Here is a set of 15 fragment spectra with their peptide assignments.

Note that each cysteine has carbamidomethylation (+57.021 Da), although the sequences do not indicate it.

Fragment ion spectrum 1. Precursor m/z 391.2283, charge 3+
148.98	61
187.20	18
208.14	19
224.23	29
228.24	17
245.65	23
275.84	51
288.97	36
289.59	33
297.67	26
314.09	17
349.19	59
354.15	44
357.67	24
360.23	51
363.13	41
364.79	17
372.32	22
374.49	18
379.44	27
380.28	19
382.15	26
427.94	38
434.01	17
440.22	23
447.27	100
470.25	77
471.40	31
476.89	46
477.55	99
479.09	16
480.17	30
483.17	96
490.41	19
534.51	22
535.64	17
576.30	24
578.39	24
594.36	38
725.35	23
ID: TIHLLFSANR, probability 0.99
Modified residues: none; Formula: C53H86N16O14; Monoisotopic mass: 1170.6509 Da; Precursor error: +10.3 ppm; Matched intensity: 35%; Backbone bonds with an ion: 5 of 9
Peak labels: 447.27 -> y4, 360.23 -> y3, 354.15 -> y6²⁺, 363.13 -> b6²⁺, 594.36 -> y5, 289.59 -> b5²⁺, 224.23 -> y4²⁺ or b4-H2O²⁺, 297.67 -> y5²⁺, 576.30 -> y5-H2O, 357.67 -> y9³⁺, 578.39 -> b5, 725.35 -> b6, 490.41 -> b9-H2O²⁺, 187.20 -> a2

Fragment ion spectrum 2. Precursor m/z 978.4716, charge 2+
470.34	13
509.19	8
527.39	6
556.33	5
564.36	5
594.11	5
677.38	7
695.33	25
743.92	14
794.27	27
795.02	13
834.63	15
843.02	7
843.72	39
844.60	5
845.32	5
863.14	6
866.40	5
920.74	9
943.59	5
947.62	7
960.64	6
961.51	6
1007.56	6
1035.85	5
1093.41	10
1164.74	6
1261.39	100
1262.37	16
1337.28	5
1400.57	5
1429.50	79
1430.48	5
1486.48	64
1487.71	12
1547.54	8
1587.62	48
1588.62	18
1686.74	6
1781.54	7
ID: GVIVTGPAPAGSDYDFFSR, probability 0.99
Modified residues: none; Formula: C89H130N22O28; Monoisotopic mass: 1954.9425 Da; Precursor error: -7.1 ppm; Matched intensity: 84%; Backbone bonds with an ion: 10 of 18
Peak labels: 1261.39 -> y11, 1429.50 -> y13, 1486.48 -> y14, 1587.62 -> y15, 843.72 -> y16²⁺, 794.27 -> y15²⁺, 695.33 -> b8, 1588.62 -> y15+i, 1262.37 -> y11+i, 834.63 -> y6 or y16-H2O²⁺, 743.92 -> y14²⁺, 470.34 -> b5, 1093.41 -> y9, 920.74 -> b11, 1547.54 -> b16, 509.19 -> b6-H2O, 677.38 -> b8-H2O, 527.39 -> b6, 1686.74 -> y16, 1007.56 -> b12, 1400.57 -> b15, 845.32 -> b10-H2O, 556.33 -> y4, 1430.48 -> y13+i

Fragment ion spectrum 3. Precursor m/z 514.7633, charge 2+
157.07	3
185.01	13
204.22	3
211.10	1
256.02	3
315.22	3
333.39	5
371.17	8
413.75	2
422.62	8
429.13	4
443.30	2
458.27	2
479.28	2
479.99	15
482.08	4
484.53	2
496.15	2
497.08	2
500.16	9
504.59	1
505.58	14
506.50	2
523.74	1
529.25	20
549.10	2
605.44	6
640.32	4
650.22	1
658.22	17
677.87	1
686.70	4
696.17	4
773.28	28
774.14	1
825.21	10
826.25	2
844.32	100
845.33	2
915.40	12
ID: LAADEPVEGK, probability 0.99
Modified residues: none; Formula: C44H73N11O17; Monoisotopic mass: 1027.5186 Da; Precursor error: -6.4 ppm; Matched intensity: 82%; Backbone bonds with an ion: 7 of 9
Peak labels: 844.32 -> y8, 773.28 -> y7, 529.25 -> y5, 658.22 -> y6, 505.58 -> precursor-H2O²⁺, 185.01 -> b2, 915.40 -> y9, 825.21 -> b8, 500.16 -> b5, 371.17 -> b4, 422.62 -> y8²⁺, 482.08 -> b5-H2O, 696.17 -> b7, 640.32 -> y6-H2O, 204.22 -> y2, 157.07 -> a2, 256.02 -> b3, 315.22 -> y3-H2O, 458.27 -> y9²⁺, 845.33 -> y8+i, 774.14 -> y7+i

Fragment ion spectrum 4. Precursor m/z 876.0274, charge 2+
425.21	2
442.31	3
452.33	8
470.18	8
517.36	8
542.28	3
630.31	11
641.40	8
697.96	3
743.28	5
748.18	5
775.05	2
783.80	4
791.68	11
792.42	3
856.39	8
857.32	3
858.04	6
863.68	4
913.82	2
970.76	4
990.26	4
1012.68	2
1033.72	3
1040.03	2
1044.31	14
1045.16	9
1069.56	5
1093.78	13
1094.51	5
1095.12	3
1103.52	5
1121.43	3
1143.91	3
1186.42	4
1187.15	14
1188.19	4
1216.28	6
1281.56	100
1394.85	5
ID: LAATLPDGGVLLLENVR, probability 0.99
Modified residues: none; Formula: C78H135N21O24; Monoisotopic mass: 1749.9989 Da; Precursor error: +23.6 ppm; Matched intensity: 60%; Backbone bonds with an ion: 9 of 16
Peak labels: 1281.56 -> y12, 630.31 -> y5, 641.40 -> y12²⁺, 470.18 -> b5, 517.36 -> y4, 452.33 -> b5-H2O, 856.39 -> y7, 743.28 -> y6, 1103.52 -> b12-H2O, 1394.85 -> y13, 1069.56 -> y10, 783.80 -> y15²⁺, 442.31 -> a5, 857.32 -> y7+i, 697.96 -> y13²⁺, 1121.43 -> b12, 1012.68 -> y9

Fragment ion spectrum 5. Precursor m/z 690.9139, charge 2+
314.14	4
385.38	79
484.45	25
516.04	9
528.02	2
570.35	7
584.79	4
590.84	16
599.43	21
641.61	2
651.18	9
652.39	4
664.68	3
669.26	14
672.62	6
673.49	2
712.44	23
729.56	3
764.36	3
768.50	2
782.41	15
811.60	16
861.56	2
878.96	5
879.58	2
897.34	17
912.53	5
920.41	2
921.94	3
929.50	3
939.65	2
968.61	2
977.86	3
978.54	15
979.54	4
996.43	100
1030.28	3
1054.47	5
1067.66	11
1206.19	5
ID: SLLAGQVLDVPLR, probability 0.99
Modified residues: none; Formula: C62H109N17O18; Monoisotopic mass: 1379.8136 Da; Precursor error: -0.3 ppm; Matched intensity: 81%; Backbone bonds with an ion: 8 of 12
Peak labels: 996.43 -> y9, 385.38 -> y3 or b4, 484.45 -> y4, 712.44 -> y6, 599.43 -> y5, 897.34 -> b9, 811.60 -> y7, 590.84 -> y11²⁺, 978.54 -> b10-H2O or y9-H2O, 782.41 -> b8, 669.26 -> b7, 1067.66 -> y10, 570.35 -> b6, 314.14 -> b3, 764.36 -> b8-H2O, 939.65 -> y8, 879.58 -> b9-H2O, 968.61 -> a10

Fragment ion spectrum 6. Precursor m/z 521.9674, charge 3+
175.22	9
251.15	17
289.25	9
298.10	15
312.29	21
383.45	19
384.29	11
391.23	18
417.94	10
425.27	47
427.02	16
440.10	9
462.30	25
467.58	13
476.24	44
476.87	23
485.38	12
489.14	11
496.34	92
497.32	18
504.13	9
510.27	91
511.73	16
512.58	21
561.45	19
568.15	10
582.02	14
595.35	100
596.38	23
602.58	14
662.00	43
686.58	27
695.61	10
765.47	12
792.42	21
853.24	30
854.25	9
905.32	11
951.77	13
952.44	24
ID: QLCKPGDAVVALHR, probability 0.99
Modified residues: only the fixed ones; Formula: C67H114N22O19S; Monoisotopic mass: 1562.8351 Da; Precursor error: +28.9 ppm; Matched intensity: 55%; Backbone bonds with an ion: 8 of 13
Peak labels: 595.35 -> y5, 496.34 -> y4, 425.27 -> y3, 476.24 -> b9-H2O²⁺, 662.00 -> y12²⁺, 686.58 -> b13-H2O²⁺, 596.38 -> y5+i, 312.29 -> y2, 383.45 -> y7²⁺, 561.45 -> b11-H2O²⁺, 391.23 -> b7-H2O²⁺, 497.32 -> y4+i, 582.02 -> y11²⁺, 765.47 -> y7, 485.38 -> b9²⁺, 695.61 -> b13²⁺, 175.22 -> y1

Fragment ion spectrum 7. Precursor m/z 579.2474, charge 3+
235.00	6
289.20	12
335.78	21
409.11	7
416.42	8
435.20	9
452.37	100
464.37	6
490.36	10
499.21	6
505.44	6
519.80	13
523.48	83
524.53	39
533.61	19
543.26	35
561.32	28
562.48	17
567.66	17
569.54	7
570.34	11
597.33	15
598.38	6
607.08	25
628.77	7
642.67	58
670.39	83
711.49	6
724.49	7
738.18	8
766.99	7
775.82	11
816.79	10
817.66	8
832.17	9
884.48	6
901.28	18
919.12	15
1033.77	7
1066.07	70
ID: GQEDLCESFFAYNR, probability 0.99
Modified residues: only the fixed ones; Formula: C75H106N20O26S; Monoisotopic mass: 1734.7308 Da; Precursor error: -6.0 ppm; Matched intensity: 69%; Backbone bonds with an ion: 9 of 13
Peak labels: 452.37 -> y3, 670.39 -> y5, 523.48 -> y4, 642.67 -> b11²⁺, 524.53 -> y4+i, 543.26 -> b5, 607.08 -> b10²⁺, 335.78 -> y5²⁺, 533.61 -> b9²⁺, 901.28 -> b8-H2O, 919.12 -> b8, 597.33 -> y9²⁺, 289.20 -> y2, 775.82 -> y12²⁺, 832.17 -> b7, 435.20 -> y3-NH3, 724.49 -> b12²⁺, 766.99 -> y12-H2O²⁺, 409.11 -> y6²⁺, 711.49 -> y11²⁺

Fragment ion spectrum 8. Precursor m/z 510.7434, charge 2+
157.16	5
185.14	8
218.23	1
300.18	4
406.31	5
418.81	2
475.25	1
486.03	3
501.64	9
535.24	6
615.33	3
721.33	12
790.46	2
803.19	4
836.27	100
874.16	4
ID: AIDWEGMAK, probability 0.99
Modified residues: none; Formula: C45H69N11O14S; Monoisotopic mass: 1019.4746 Da; Precursor error: -2.3 ppm; Matched intensity: 98%; Backbone bonds with an ion: 6 of 8
Peak labels: 836.27 -> y7, 721.33 -> y6, 501.64 -> precursor-H2O²⁺, 185.14 -> b2, 535.24 -> y5, 406.31 -> y4, 157.16 -> a2, 300.18 -> b3, 803.19 -> b7, 874.16 -> b8, 615.33 -> b5, 486.03 -> b4, 418.81 -> y7²⁺, 218.23 -> y2

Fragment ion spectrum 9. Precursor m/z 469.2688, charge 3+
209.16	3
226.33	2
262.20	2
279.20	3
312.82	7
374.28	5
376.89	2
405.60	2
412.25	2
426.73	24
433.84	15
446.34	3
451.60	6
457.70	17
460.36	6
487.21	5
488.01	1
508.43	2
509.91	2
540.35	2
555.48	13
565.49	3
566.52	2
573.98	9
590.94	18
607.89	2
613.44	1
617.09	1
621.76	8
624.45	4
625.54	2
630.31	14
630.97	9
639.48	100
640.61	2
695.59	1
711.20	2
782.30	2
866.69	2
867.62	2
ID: KPAGGEGGGAHINLK, probability 0.99
Modified residues: none; Formula: C60H100N20O19; Monoisotopic mass: 1404.7474 Da; Precursor error: +26.4 ppm; Matched intensity: 76%; Backbone bonds with an ion: 8 of 14
Peak labels: 639.48 -> y14²⁺, 426.73 -> y14³⁺, 590.94 -> y13²⁺, 433.84 -> y9²⁺, 630.31 -> b14²⁺ or y14-H2O²⁺, 555.48 -> y12²⁺, 573.98 -> b13²⁺, 312.82 -> y5²⁺, 460.36 -> b11²⁺, 487.21 -> y4, 374.28 -> y3, 624.45 -> y5, 279.20 -> b3-H2O, 209.16 -> b2-NH3, 540.35 -> b6, 226.33 -> b2, 866.69 -> y9, 625.54 -> y5+i

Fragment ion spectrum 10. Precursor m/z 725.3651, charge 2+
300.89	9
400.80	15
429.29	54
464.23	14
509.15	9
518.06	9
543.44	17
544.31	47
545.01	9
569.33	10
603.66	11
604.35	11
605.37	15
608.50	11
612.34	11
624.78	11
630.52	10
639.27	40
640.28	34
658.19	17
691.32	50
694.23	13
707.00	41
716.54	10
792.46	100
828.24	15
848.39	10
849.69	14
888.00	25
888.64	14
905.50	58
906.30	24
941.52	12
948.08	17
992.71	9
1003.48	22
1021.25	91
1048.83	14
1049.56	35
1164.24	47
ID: TALDGSLTFDPANK, probability 0.99
Modified residues: none; Formula: C63H100N16O23; Monoisotopic mass: 1448.7147 Da; Precursor error: +0.6 ppm; Matched intensity: 60%; Backbone bonds with an ion: 9 of 13
Peak labels: 792.46 -> y7, 1021.25 -> b10, 905.50 -> y8, 429.29 -> y4, 691.32 -> y6, 544.31 -> y5, 1164.24 -> y11, 639.27 -> y12²⁺, 1049.56 -> y10, 1003.48 -> b10-H2O, 658.19 -> b7, 716.54 -> precursor-H2O²⁺, 545.01 -> b6, 992.71 -> y9

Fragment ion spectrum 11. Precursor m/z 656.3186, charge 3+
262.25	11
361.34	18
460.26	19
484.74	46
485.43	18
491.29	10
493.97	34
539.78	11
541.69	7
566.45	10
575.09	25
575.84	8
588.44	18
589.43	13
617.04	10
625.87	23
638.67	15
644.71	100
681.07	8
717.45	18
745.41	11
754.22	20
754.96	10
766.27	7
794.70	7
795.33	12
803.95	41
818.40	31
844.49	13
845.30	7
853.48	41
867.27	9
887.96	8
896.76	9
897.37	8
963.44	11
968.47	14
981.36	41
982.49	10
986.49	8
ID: ADEHVDVTNPATQEVVSR, probability 0.99
Modified residues: none; Formula: C81H131N25O32; Monoisotopic mass: 1965.9392 Da; Precursor error: -2.7 ppm; Matched intensity: 59%; Backbone bonds with an ion: 10 of 17
Peak labels: 853.48 -> b16²⁺, 981.36 -> b9, 803.95 -> b15²⁺, 493.97 -> y9²⁺, 818.40 -> y7, 625.87 -> b12²⁺, 754.22 -> b14²⁺, 460.26 -> y4, 361.34 -> y3, 717.45 -> y6, 844.49 -> b16-H2O²⁺, 963.44 -> b9-H2O, 539.78 -> b10²⁺, 262.25 -> y2, 745.41 -> b14-H2O²⁺, 617.04 -> b12-H2O²⁺, 566.45 -> b11-H2O²⁺, 491.29 -> b9²⁺, 982.49 -> b9+i, 867.27 -> b8, 986.49 -> y9, 897.37 -> b17²⁺, 887.96 -> b17-H2O²⁺, 681.07 -> b13-H2O²⁺, 541.69 -> y10-H2O²⁺, 766.27 -> b7

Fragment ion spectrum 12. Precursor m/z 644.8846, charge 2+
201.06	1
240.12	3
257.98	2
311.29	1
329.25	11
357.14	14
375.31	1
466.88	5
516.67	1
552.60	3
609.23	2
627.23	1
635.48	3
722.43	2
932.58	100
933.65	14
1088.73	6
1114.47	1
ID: VTGVPISFLLSR, probability 0.99
Modified residues: none; Formula: C60H101N15O16; Monoisotopic mass: 1287.7551 Da; Precursor error: -0.3 ppm; Matched intensity: 94%; Backbone bonds with an ion: 6 of 11
Peak labels: 932.58 -> y8, 357.14 -> b4, 933.65 -> y8+i, 329.25 -> a4, 1088.73 -> y10, 466.88 -> y8²⁺, 240.12 -> b3-H2O, 635.48 -> y5, 257.98 -> b3, 722.43 -> y6, 375.31 -> y3, 201.06 -> b2

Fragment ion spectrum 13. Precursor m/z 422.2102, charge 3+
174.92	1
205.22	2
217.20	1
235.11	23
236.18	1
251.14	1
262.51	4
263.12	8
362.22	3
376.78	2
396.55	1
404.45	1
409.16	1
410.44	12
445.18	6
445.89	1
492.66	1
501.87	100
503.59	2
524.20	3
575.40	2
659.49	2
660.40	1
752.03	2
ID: DFLHIDDFDK, probability 0.99
Modified residues: none; Formula: C58H81N13O19; Monoisotopic mass: 1263.5772 Da; Precursor error: +25.0 ppm; Matched intensity: 82%; Backbone bonds with an ion: 4 of 9
Peak labels: 501.87 -> y8²⁺, 235.11 -> a2, 263.12 -> b2, 445.18 -> y7²⁺, 262.51 -> y4²⁺, 362.22 -> b6-H2O²⁺, 524.20 -> y4, 575.40 -> y9²⁺

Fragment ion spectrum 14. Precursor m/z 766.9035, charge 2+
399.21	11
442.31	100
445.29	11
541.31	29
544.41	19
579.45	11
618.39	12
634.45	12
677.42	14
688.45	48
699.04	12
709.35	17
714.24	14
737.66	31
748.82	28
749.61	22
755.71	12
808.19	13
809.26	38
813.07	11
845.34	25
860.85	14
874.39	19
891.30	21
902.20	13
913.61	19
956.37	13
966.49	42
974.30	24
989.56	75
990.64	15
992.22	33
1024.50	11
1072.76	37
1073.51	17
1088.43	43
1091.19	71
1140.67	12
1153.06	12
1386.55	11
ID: ESDIVDWFVPVVK, probability 0.99
Modified residues: none; Formula: C73H109N15O21; Monoisotopic mass: 1531.7922 Da; Precursor error: +0.1 ppm; Matched intensity: 46%; Backbone bonds with an ion: 7 of 12
Peak labels: 442.31 -> y4, 989.56 -> y8, 688.45 -> y6, 1088.43 -> y9, 992.22 -> b8, 541.31 -> y5, 845.34 -> b7, 974.30 -> b8-H2O, 544.41 -> b5, 874.39 -> y7, 990.64 -> y8+i, 1386.55 -> b12, 445.29 -> b4

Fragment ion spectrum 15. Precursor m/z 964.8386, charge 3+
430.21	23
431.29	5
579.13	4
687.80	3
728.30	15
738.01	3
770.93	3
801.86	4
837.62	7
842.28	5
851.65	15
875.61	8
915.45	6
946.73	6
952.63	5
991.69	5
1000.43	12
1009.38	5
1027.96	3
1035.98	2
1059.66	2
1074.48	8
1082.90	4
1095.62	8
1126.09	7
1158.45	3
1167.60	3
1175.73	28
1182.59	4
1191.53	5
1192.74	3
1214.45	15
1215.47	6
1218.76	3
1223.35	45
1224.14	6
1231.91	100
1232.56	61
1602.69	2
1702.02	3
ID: VTVFQQPHYLQNFVQSTFNALPADK, probability 0.90
Modified residues: none; Formula: C134H198N34O38; Monoisotopic mass: 2891.4606 Da; Precursor error: +11.5 ppm; Matched intensity: 67%; Backbone bonds with an ion: 8 of 24
Peak labels: 1231.91 -> b21²⁺, 1223.35 -> y21²⁺ or b21-H2O²⁺, 1175.73 -> b20²⁺, 430.21 -> y4, 1214.45 -> y21-H2O²⁺, 851.65 -> b14²⁺, 728.30 -> y7 or b12²⁺, 1000.43 -> b17-H2O²⁺, 875.61 -> y8, 1095.62 -> y19²⁺, 915.45 -> b15²⁺, 431.29 -> y4+i, 1191.53 -> y11, 1009.38 -> b17²⁺, 1082.90 -> b18²⁺, 801.86 -> b13²⁺, 1702.02 -> b14, 1602.69 -> b13

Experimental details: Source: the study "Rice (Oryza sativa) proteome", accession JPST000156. Organism of origin: Oryza sativa. The sample was digested using trypsin. Instrument: LTQ Orbitrap. Low-resolution MS/MS; allow 0.5 m/z on fragment masses.